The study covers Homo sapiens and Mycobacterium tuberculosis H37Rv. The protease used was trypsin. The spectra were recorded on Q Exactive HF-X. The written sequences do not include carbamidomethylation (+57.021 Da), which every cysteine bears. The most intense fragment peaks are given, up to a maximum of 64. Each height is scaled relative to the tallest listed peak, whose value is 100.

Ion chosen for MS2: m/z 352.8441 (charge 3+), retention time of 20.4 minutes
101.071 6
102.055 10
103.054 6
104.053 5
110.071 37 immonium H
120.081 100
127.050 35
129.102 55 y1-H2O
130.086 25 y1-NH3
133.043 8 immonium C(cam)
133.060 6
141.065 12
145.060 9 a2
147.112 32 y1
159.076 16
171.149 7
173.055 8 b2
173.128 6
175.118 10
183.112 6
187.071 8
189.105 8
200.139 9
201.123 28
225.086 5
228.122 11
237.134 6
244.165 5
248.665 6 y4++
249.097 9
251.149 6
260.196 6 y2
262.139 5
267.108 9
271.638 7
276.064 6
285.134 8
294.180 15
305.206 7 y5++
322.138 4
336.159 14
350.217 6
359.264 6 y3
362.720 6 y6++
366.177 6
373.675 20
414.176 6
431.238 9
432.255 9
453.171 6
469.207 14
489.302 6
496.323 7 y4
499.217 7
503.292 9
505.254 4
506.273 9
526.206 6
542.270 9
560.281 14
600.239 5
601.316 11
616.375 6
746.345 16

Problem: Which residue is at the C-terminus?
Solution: Lysine, i.e. K.

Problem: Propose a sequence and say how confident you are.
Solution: GDCDIHVLK 99%

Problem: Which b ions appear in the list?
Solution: b2.

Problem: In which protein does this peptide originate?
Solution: Alpha-2-HS-glycoprotein (AHSG, P12763, Bos taurus), residues 112 to 120.